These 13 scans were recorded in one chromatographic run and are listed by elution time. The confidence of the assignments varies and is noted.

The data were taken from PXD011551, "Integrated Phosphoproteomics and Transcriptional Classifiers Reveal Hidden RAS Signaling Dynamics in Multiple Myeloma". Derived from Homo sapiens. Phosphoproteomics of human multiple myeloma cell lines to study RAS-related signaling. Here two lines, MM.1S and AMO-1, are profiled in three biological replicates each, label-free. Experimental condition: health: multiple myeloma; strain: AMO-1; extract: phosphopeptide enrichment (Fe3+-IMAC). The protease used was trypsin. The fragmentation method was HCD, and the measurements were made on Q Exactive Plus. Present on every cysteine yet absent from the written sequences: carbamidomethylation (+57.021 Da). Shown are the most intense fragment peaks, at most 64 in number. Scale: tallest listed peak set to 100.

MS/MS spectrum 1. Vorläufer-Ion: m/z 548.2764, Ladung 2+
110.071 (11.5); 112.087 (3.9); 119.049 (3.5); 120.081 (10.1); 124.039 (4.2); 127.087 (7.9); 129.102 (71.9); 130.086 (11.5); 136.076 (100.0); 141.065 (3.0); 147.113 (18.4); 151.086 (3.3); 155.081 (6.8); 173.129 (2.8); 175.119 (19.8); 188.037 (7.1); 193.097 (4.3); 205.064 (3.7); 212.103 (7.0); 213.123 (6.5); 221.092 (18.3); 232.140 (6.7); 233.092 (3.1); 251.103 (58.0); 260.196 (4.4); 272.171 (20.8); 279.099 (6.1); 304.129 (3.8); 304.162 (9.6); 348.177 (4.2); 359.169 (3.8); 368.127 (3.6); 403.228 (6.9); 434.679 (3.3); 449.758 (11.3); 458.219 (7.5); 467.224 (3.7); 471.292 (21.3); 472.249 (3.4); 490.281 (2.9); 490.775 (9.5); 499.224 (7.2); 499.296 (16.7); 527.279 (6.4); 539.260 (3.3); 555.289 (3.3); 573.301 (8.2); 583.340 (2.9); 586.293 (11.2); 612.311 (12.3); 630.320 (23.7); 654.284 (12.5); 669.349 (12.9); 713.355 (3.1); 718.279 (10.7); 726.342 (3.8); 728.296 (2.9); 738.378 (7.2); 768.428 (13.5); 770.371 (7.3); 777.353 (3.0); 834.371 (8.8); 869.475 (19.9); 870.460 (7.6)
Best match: KTVS[+79.9663]EPNLK
Certainty: 0.99
Modified residues: phosphorylation on S4
Explained intensity: 30%
Taxon: Homo sapiens
Stretches of unproven order: K1-E5, P6-N7
Ion assignments: 129.10: y1-H2O, 471.29: y4, 869.48: y8-H3PO4, 147.11: y1, 499.30: prec-H3PO4++, 768.43: y7-H3PO4, 669.35: y6-H3PO4, 130.09: y1-NH3, 738.38: b7-H3PO4, 213.12: b2-NH3, 527.28: b5-H3PO4, 260.20: y2, 304.13: b5-H2O++, 539.26: prec-H2O++

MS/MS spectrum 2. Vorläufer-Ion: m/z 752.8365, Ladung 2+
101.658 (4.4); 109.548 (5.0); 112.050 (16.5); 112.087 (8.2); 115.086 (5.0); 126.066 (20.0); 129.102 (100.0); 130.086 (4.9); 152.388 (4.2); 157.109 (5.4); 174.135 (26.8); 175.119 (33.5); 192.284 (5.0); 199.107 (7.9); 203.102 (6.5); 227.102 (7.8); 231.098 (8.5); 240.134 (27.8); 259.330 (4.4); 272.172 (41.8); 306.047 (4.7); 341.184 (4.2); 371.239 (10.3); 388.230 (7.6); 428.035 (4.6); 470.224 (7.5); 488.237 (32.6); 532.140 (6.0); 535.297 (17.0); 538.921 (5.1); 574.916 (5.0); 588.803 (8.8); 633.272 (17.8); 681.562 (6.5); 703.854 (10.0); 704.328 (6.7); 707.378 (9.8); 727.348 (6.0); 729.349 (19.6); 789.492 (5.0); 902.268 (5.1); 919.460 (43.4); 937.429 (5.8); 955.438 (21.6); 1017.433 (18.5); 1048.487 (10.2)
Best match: TEKEPDATPPS[+79.9663]PR
Certainty: 0.99
Modified residues: phosphorylation on S11
Explained intensity: 47%
Taxon: Homo sapiens
Stretches of unproven order: T1-E2, K3-E4, P5-T8, P9-S11
Ion assignments: 919.46: y9-H3PO4, 272.17: y2, 175.12: y1, 488.24: b4, 1017.43: y9, 633.27: y5, 535.30: y5-H3PO4, 1048.49: b10-H2O, 703.85: prec-H3PO4++, 707.38: y7-H3PO4, 588.80: y11-H3PO4++, 231.10: b2, 112.09: R-NH3 immonium, 199.11: internal-TP, 227.10: internal-EP, 470.22: b4-H2O, 203.10: a2, 157.11: y1-H2O, 341.18: b3-H2O

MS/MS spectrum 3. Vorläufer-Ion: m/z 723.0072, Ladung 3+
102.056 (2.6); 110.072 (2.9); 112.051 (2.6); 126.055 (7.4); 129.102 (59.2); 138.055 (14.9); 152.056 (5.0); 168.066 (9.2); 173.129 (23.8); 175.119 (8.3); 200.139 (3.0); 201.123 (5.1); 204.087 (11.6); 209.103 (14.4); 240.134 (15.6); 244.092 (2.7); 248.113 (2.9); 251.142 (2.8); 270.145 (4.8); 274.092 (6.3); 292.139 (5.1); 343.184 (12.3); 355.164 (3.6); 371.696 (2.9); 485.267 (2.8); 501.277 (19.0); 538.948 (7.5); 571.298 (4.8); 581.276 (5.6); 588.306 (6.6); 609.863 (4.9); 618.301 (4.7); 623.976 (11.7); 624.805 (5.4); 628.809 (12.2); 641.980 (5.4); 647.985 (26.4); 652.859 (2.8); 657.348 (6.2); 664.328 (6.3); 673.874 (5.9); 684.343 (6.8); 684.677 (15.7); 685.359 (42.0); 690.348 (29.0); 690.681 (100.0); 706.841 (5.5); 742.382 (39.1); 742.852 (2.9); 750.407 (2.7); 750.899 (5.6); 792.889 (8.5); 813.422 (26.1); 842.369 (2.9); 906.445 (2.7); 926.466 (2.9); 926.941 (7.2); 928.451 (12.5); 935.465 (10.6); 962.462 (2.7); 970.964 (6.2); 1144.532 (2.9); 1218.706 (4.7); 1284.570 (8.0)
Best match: KENITAKAS[+79.9663]SEDAGPSPQTR
Certainty: 0.75
Also possible: KENITAKASS[+79.9663]EDAGPSPQTR, 0.20
The peaks do not settle the modification site.
Taxon: Homo sapiens
Ion assignments, assuming the first: 685.36: y6, 742.38: y7, 690.35: prec-H3PO4+++, 813.42: y8, 501.28: y4, 240.13: b2-H2O, 928.45: y9, 343.18: y6++, 628.81: b12-H3PO4++, 792.89: y16-H3PO4++, 175.12: y1, 1284.57: y13-H3PO4, 588.31: y5, 664.33: b13-H3PO4++, 657.35: b6, 970.96: y19-H3PO4++, 706.84: y14-H3PO4++, 571.30: b11-H3PO4++, 355.16: b3-NH3, 200.14: internal-AK, 371.70: y7++, 1144.53: y11, 251.14: y4++, 485.27: b4, 906.45: y18-H3PO4++, 244.09: internal-EN, 102.06: E immonium

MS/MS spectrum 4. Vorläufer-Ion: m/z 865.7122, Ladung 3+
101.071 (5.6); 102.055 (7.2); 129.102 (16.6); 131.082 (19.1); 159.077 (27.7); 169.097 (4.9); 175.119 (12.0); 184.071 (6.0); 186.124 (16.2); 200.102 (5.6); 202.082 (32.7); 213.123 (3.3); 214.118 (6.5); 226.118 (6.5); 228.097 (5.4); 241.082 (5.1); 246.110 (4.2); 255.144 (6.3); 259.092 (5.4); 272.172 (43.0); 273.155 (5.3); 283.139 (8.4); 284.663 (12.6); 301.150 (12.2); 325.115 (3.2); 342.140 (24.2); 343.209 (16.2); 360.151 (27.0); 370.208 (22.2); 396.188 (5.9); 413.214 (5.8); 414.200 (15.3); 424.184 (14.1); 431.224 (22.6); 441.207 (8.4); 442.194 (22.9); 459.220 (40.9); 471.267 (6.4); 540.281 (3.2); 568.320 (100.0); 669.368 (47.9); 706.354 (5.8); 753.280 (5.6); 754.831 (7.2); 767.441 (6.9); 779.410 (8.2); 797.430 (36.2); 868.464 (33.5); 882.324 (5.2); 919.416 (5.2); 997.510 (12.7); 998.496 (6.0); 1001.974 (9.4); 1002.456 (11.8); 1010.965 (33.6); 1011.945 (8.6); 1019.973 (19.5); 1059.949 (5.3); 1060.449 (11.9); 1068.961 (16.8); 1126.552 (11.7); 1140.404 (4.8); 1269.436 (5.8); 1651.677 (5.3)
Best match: SASNVPSGKS[+79.9663]TDEEEEAQTPQAPR
Certainty: 0.45
Also possible: SASNVPS[+79.9663]GKSTDEEEEAQTPQAPR, 0.25; SASNVPSGKST[+79.9663]DEEEEAQTPQAPR, 0.25
The peaks do not settle the modification site.
Taxon: Homo sapiens
Ion assignments, assuming the first: 568.32: y5, 669.37: y6, 272.17: y2, 459.22: b5, 797.43: y7, 868.46: y8, 202.08: internal-SN, 159.08: b2, 360.15: b4, 342.14: b4-H2O, 442.19: b5-NH3, 431.22: a5, 370.21: internal-PSGK, 1019.97: y19-H3PO4++, 131.08: a2, 1068.96: y19++, 343.21: y3, 186.12: internal-GK, 997.51: y9, 284.66: y5++, 301.15: internal-SNV, 175.12: y1, 1060.45: y19-NH3++, 1126.55: y10, 441.21: b5-H2O, 283.14: internal-SNV-H2O, 779.41: y7-H2O, 102.06: E immonium, 226.12: internal-PQ, 214.12: internal-NV, 471.27: y4, 255.14: y2-NH3, 184.07: internal-SN-H2O, 998.50: b11-H3PO4, 200.10: internal-AQ, 101.07: Q immonium, 259.09: internal-EE, 228.10: b3-H2O, 1059.95: y19-H2O++, 273.16: internal-SGK, 241.08: internal-EE-H2O, 169.10: internal-AP, 246.11: b3

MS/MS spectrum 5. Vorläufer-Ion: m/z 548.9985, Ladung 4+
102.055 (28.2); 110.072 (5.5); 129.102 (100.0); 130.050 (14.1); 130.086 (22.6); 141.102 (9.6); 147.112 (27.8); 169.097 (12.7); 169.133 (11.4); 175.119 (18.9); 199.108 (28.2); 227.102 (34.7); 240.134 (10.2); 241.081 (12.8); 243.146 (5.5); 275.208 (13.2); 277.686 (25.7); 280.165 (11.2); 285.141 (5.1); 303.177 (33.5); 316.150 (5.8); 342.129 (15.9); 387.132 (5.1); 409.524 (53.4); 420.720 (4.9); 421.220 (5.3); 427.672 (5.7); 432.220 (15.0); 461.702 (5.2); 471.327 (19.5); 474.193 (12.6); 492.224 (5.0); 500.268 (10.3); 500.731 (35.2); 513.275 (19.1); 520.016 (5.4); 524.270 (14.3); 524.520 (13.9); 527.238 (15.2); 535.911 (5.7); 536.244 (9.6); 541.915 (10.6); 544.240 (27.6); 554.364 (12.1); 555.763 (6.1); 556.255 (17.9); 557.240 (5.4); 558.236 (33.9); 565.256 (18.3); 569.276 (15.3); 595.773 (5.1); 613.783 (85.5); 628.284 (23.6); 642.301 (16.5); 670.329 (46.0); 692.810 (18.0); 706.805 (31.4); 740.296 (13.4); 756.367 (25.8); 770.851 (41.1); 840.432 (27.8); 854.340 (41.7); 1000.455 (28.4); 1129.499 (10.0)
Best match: STRS[+79.9663]VENLPECGITHEQR
Certainty: 0.50
Also possible: S[+79.9663]TRSVENLPECGITHEQR, 0.30; ST[+79.9663]RSVENLPECGITHEQR, 0.20
The peaks do not settle the modification site.
Taxon: Homo sapiens
Ion assignments, assuming the first: 613.78: y10++, 409.52: y10+++, 670.33: y5, 854.34: b7, 500.73: y8++, 227.10: internal-PE, 303.18: y2, 1000.46: y8, 199.11: internal-PE-CO, 102.06: E immonium, 840.43: y7, 756.37: b7-H3PO4, 628.28: b11-H3PO4++, 513.28: b5-H3PO4, 175.12: y1, 565.26: y9++, 556.26: y9-H2O++, 569.28: y4, 527.24: y17++++, 432.22: y3, 740.30: b6, 1129.50: y9, 427.67: b7++, 110.07: H immonium, 557.24: internal-PECGI, 421.22: y7++ isotope, 285.14: y4++, 387.13: internal-PEC, 492.22: y8-NH3++, 420.72: y7++

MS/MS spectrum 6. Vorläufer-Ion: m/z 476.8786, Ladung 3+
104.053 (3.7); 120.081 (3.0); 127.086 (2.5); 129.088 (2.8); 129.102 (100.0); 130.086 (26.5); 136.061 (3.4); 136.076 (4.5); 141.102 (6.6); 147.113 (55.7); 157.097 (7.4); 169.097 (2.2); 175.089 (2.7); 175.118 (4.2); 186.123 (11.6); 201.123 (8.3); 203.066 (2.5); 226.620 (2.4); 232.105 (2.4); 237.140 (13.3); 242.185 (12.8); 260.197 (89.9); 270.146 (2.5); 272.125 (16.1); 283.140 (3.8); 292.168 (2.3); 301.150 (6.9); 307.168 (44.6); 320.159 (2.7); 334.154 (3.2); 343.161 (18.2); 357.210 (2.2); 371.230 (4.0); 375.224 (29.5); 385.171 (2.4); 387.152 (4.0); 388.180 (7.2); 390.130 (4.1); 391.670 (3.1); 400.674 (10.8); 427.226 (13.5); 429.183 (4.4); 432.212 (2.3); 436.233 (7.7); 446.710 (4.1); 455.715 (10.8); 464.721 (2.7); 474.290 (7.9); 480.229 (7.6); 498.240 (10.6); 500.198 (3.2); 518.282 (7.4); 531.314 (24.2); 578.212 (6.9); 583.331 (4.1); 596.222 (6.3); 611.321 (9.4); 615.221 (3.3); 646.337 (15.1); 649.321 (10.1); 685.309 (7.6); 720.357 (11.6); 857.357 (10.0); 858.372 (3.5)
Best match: GKDSLS[+79.9663]DDGVDLK
Certainty: 0.95
Modified residues: phosphorylation on S6
Explained intensity: 66%
Taxon: Homo sapiens
Stretches of unproven order: G1-K2, L5-D7
Ion assignments: 129.10: y1-H2O, 260.20: y2, 147.11: y1, 375.22: y3, 130.09: y1-NH3, 531.31: y5, 343.16: b7-H3PO4++, 272.13: internal-DGV, 646.34: y6, 242.19: y2-H2O, 186.12: b2, 400.67: b8-H3PO4++, 857.36: b9-H3PO4, 201.12: internal-SL, 474.29: y4, 685.31: b7-H3PO4, 157.10: internal-GV, 388.18: b4, 301.15: b3, 429.18: b9-H3PO4++, 387.15: internal-DDGV, 283.14: b3-H2O, 203.07: internal-DS, 357.21: y3-H2O, 169.10: b2-NH3

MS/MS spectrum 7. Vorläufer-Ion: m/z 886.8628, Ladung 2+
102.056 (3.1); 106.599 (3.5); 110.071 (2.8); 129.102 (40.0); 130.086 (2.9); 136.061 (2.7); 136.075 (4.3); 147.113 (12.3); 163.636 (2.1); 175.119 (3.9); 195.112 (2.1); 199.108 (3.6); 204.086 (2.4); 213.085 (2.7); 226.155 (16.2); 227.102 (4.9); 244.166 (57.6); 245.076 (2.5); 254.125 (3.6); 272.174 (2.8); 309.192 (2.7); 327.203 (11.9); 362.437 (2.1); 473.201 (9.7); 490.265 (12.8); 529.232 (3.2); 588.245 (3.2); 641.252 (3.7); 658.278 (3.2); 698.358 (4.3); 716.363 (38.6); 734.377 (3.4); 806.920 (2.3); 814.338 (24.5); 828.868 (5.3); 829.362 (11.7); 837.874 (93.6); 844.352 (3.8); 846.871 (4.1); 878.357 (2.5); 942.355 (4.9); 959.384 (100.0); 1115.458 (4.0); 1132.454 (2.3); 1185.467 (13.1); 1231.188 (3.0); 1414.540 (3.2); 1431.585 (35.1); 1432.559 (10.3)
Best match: NREEEWDPEYT[+79.9663]PK
Certainty: 0.99
Modified residues: phosphorylation on T11
Explained intensity: 85%
Taxon: Homo sapiens
Stretches of unproven order: N1-E4, P8-E9, Y10-T11
Ion assignments: 959.38: b7, 837.87: prec-H3PO4++, 244.17: y2, 129.10: y1-H2O, 716.36: y6-H3PO4, 1431.59: b11-H3PO4, 814.34: y6, 226.16: y2-H2O, 1185.47: b9, 490.27: y4-H3PO4, 147.11: y1, 327.20: y3-H3PO4, 227.10: internal-PE, 942.36: b7-NH3, 136.08: Y immonium, 1115.46: y8, 844.35: b6, 641.25: b5-NH3, 254.13: b2-NH3, 199.11: internal-PE-CO, 588.25: y4, 658.28: b5, 529.23: b4, 102.06: E immonium, 130.09: y1-NH3, 213.09: internal-DP, 878.36: prec-NH3++

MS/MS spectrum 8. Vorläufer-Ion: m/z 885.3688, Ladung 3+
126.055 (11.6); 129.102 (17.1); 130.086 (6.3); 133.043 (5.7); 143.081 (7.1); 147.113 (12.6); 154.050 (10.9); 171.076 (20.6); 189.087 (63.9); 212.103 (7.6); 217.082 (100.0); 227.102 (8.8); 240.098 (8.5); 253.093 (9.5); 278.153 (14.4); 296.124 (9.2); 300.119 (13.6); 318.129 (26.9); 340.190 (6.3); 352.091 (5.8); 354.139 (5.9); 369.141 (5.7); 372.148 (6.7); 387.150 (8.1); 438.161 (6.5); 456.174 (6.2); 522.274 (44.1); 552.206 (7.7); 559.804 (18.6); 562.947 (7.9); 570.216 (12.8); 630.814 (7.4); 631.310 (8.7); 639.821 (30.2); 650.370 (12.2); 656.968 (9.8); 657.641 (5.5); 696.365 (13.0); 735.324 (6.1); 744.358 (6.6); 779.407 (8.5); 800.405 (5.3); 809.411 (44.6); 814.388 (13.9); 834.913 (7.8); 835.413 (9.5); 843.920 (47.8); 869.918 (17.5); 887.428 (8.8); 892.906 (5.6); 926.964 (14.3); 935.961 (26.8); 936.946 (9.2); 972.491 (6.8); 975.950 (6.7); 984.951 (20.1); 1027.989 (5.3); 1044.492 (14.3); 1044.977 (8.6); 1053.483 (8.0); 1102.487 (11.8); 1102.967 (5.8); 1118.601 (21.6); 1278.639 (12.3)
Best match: SETS[+79.9663]SNPSS[+79.9663]PEICPNKEKPFMK
Certainty: 0.50
Also possible: SETSS[+79.9663]NPSS[+79.9663]PEICPNKEKPFMK, 0.45
The peaks do not settle the modification site.
Taxon: Homo sapiens
Ion assignments, assuming the first: 217.08: b2, 189.09: a2, 843.92: y14-H3PO4++, 809.41: y13++, 522.27: y4, 639.82: y10++, 318.13: b3, 935.96: y16-H3PO4++, 1118.60: y9, 984.95: y16++, 559.80: y9++, 129.10: y1-H2O, 278.15: y2, 300.12: b3-H2O, 696.37: y11++, 147.11: y1, 1278.64: y10, 650.37: y5, 887.43: y15-H3PO4++, 227.10: internal-PE, 631.31: y10-NH3++, 779.41: y6, 387.15: b4-H3PO4, 212.10: internal-NP, 630.81: y10-H2O++, 975.95: y16-H2O++, 130.09: y1-NH3, 352.09: internal-PSS[+79.9663], 133.04: C(cam) immonium, 892.91: y14++, 800.41: y13-H2O++

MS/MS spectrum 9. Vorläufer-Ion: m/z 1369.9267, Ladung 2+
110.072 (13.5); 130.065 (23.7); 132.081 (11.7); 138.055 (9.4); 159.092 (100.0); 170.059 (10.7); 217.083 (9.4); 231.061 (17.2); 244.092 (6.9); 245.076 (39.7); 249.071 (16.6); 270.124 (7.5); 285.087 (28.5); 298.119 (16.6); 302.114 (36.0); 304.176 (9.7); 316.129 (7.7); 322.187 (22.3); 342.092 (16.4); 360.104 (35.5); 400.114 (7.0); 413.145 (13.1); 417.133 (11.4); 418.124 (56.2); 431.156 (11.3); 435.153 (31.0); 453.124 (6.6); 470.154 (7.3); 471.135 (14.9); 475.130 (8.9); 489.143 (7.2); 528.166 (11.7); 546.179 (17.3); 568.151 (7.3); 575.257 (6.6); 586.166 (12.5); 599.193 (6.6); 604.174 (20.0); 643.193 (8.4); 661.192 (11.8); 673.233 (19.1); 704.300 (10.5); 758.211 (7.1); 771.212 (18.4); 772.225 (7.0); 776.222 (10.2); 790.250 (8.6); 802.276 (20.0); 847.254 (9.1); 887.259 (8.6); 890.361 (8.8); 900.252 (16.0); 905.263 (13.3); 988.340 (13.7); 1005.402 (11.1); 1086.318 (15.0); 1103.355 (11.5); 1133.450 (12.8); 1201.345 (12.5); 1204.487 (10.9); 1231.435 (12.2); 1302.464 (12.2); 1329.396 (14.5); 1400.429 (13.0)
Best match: AIHS[+79.9663]S[+79.9663]DEGEDQAGDEDEDDEWDD
Certainty: 0.90
Modified residues: phosphorylation on S4 and phosphorylation on S5
Explained intensity: 61%
Taxon: Homo sapiens
Stretches of unproven order: A1-H3, S4-D6, G8-E9, G13-E20
Ion assignments: 159.09: W immonium, 245.08: internal-DE, 302.11: internal-WD, 360.10: internal-DED, 435.15: y3, 322.19: b3, 802.28: b7-H3PO4, 673.23: b6-H3PO4, 771.21: b6, 546.18: y4-H2O, 231.06: y2-H2O, 298.12: internal-EW-H2O, 249.07: y2, 342.09: internal-DED-H2O, 900.25: b7, 1086.32: b9, 1329.40: b11, 988.34: b9-H3PO4, 110.07: H immonium, 413.15: internal-DEW-H2O, 1400.43: b12, 1201.35: b10, 1302.46: b12-H3PO4, 1231.44: b11-H3PO4, 1103.36: b10-H3PO4, 431.16: internal-DEW, 304.18: b3-H2O, 217.08: internal-DE-CO, 475.13: internal-DEDD, 316.13: internal-EW, 489.14: internal-DEDE, 244.09: internal-DQ

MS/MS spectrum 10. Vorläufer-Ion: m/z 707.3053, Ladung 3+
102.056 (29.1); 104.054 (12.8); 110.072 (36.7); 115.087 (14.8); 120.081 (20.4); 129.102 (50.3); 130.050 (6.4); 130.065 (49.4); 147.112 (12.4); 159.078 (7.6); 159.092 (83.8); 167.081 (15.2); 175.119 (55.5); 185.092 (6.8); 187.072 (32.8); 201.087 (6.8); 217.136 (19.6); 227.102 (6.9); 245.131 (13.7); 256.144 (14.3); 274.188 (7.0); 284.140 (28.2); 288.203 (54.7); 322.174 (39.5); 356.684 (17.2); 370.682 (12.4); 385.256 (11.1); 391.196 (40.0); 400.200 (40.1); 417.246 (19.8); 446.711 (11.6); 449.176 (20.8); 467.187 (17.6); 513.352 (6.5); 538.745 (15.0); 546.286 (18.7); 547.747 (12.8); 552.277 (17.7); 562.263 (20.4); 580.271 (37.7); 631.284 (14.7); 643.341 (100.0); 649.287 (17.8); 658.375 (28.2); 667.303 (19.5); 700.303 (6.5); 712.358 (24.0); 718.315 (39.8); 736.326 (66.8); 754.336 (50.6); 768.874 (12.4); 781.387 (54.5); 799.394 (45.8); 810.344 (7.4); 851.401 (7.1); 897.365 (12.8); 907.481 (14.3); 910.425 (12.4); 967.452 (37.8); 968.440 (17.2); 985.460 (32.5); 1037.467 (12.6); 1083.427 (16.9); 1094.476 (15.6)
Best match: EAEHLSSPWGESS[+79.9663]PEELR
Certainty: 0.99
Modified residues: phosphorylation on S13
Explained intensity: 67%
Taxon: Homo sapiens
Stretches of unproven order: E1-A2, E3-H4, P8-W9
Ion assignments: 643.34: y5, 159.09: W immonium, 736.33: b7-H2O, 175.12: y1, 288.20: y2, 754.34: b7, 799.39: y7-H3PO4, 400.20: y7-H3PO4++, 322.17: y5++, 580.27: b5, 110.07: H immonium, 187.07: internal-GE, 985.46: y9-H3PO4, 102.06: a1, 284.14: internal-PW, 712.36: y6-H3PO4, 449.18: b4-H2O, 562.26: b5-H2O, 417.25: y3, 667.30: b6, 546.29: y4, 649.29: b6-H2O, 552.28: a5, 467.19: b4, 356.68: y6-H3PO4++, 1083.43: y9, 1094.48: b10, 167.08: internal-SP-H2O, 538.75: b10-H2O++, 256.14: internal-PW-CO, 897.37: y7, 547.75: b10++, 1037.47: b9, 159.08: internal-GE-CO, 810.34: y6, 227.10: internal-PE, 201.09: b2, 185.09: internal-SP

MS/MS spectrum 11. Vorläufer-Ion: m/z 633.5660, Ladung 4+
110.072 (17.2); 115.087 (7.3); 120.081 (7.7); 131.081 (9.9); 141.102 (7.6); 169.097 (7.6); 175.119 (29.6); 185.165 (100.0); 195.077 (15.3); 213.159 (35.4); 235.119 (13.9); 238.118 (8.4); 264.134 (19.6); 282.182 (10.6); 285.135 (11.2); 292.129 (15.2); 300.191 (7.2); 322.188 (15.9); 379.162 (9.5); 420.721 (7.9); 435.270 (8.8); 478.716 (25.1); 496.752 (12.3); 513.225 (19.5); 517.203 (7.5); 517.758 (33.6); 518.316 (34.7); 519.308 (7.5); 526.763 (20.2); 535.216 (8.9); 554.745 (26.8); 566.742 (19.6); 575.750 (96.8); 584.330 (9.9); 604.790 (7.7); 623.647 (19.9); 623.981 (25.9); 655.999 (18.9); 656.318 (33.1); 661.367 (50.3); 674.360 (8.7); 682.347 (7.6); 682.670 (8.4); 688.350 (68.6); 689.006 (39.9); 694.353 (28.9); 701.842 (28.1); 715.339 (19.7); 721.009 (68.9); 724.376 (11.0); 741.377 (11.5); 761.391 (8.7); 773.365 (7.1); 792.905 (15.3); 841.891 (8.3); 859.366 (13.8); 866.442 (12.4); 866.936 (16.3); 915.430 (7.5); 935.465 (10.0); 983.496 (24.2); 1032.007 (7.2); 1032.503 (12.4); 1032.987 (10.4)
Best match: VLSAPPHFHFGQTNRT[+79.9663]PEFLR
Certainty: 0.75
Also possible: VLSAPPHFHFGQT[+79.9663]NRTPEFLR, 0.20
The peaks do not settle the modification site.
Taxon: Homo sapiens
Ion assignments, assuming the first: 185.17: a2, 721.01: y17+++, 661.37: y5, 213.16: b2, 175.12: y1, 701.84: b13-NH3++, 983.50: y16-H3PO4++, 110.07: H immonium, 866.94: y14-H3PO4++ isotope, 792.91: y13-H3PO4++, 235.12: internal-PH, 1032.50: y17-H3PO4++ isotope, 866.44: y14-H3PO4++, 285.14: internal-HF, 724.38: y12-H3PO4++, 282.18: b3-H2O, 435.27: y3, 841.89: y13++, 120.08: F immonium, 169.10: internal-AP, 141.10: internal-AP-CO, 915.43: y14++, 300.19: b3, 1032.01: y17-H3PO4++, 773.37: y12++

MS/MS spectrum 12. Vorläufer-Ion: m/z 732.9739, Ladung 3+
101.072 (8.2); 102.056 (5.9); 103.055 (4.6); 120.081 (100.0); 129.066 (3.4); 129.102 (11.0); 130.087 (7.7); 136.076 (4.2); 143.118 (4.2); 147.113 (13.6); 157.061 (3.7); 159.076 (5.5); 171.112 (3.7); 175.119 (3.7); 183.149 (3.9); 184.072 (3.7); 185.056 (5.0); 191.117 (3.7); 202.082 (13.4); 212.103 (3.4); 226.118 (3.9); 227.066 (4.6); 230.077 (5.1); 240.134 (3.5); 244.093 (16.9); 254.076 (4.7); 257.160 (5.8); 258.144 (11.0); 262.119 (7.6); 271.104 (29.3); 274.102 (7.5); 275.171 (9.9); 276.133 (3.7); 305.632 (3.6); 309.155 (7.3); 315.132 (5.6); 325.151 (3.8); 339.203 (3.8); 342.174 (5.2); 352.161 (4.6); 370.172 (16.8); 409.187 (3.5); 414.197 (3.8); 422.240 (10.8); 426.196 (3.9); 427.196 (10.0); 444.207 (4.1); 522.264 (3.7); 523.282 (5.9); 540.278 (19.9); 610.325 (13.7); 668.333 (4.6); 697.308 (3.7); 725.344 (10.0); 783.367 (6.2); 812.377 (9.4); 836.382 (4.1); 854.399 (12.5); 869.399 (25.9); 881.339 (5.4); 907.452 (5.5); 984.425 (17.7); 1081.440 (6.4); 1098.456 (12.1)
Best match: SNS[+79.9663]VGIQDAFNDGSDSTFQK
Certainty: 0.98
Modified residues: phosphorylation on S3
Explained intensity: 77%
Taxon: Homo sapiens
Stretches of unproven order: S1-N2, S3-D8, A9-N11
Ion assignments: 120.08: F immonium, 271.10: b3-H3PO4, 869.40: y8, 540.28: b6-H3PO4, 984.43: y9, 244.09: internal-QD, 370.17: b4-H3PO4, 610.33: y5, 147.11: y1, 202.08: b2, 854.40: b9-H3PO4, 258.14: y2-NH3, 129.10: y1-H2O, 422.24: y3, 427.20: b5-H3PO4, 725.34: y6, 275.17: y2, 812.38: y7, 101.07: Q immonium, 130.09: y1-NH3, 262.12: internal-FN, 1081.44: b10-H2O, 783.37: b8-H3PO4, 523.28: y4, 257.16: y2-H2O, 315.13: internal-QDA, 881.34: b8, 230.08: internal-ND, 185.06: b2-NH3, 668.33: b7-H3PO4, 143.12: internal-GI-CO, 426.20: y8-H2O++, 414.20: internal-GIQD, 276.13: internal-FQ, 171.11: internal-GI, 184.07: b2-H2O

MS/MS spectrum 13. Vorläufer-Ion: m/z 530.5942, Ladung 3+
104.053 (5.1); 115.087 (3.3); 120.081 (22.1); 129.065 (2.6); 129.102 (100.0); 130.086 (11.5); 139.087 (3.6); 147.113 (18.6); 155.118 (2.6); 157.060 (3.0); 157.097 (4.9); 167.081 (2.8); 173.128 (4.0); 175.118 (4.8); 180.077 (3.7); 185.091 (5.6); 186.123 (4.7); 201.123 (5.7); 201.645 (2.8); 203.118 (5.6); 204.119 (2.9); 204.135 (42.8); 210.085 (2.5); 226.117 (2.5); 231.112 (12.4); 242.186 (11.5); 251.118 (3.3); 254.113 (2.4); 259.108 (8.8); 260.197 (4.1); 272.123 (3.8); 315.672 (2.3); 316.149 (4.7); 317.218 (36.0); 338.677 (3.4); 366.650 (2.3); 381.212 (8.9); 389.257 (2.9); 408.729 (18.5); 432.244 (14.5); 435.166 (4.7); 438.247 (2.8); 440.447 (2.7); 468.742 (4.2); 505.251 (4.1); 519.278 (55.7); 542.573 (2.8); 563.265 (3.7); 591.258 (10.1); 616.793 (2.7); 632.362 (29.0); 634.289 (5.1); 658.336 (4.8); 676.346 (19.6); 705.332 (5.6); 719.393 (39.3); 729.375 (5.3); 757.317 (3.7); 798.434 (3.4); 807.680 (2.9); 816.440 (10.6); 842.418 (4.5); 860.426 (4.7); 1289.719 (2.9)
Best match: LKFMS[+79.9663]SPSLSDLGK
Certainty: 0.65
Also possible: LKFMSS[+79.9663]PSLSDLGK, 0.35
The peaks do not settle the modification site.
Taxon: Homo sapiens
Ion assignments, assuming the first: 129.10: y1-H2O, 519.28: y5, 204.14: y2, 719.39: y7, 317.22: y3, 632.36: y6, 120.08: F immonium, 676.35: b6-H3PO4, 147.11: y1, 408.73: y8++, 432.24: y4, 130.09: y1-NH3, 242.19: b2, 816.44: y8, 201.12: internal-SL, 185.09: internal-SP, 104.05: M immonium, 157.10: internal-SP-CO, 860.43: b8-H3PO4, 316.15: internal-LSD, 186.12: b3-H2O++, 173.13: internal-SL-CO, 272.12: internal-SPS, 338.68: b6-H3PO4++, 798.43: y8-H2O, 389.26: b3, 167.08: internal-SP-H2O, 254.11: internal-SPS-H2O